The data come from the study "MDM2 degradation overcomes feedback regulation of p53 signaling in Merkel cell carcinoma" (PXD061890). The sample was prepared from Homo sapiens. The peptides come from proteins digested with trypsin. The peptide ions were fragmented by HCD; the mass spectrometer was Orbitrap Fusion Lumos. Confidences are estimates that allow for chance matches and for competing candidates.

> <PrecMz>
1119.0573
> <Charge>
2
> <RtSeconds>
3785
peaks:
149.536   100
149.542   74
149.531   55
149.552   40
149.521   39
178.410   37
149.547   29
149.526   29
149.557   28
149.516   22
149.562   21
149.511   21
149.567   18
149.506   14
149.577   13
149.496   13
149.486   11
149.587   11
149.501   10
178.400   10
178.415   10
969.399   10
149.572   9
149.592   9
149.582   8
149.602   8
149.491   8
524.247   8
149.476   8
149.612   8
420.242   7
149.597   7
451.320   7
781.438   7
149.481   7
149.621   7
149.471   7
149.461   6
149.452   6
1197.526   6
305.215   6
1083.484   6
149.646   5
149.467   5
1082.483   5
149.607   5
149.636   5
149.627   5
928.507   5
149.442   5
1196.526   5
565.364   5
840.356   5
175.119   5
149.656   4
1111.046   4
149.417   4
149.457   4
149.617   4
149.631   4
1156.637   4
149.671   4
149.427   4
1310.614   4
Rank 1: (+304.21)-DC(+57.02)MEEINLFSENK(+304.21) (90%)
Calculated monoisotopic mass: 2236.1001 Da | Explained intensity: 8% | Source protein: Nesprin-2 (SYNE2, Q8WXH0) | Residues: 5958-5970 | Protein's organism: Homo sapiens | Observed mass: 2236.100 Da | Residues whose order the peaks leave open: C2-E4, S10-E11
Identified fragments: 451.320 is y1 +K(+304.21), 565.364 is y2 +N, 781.438 is y4 +SE, 928.507 is y5 +F, 420.242 is b1 +(+304.21)-D, 840.356 is b4 +C(+57.02)ME, 969.399 is b5 +E, 1082.483 is b6 +I, 1196.526 is b7 +N, 305.215 is whole tag, 1083.484 is b6 13C, 1197.526 is b7 13C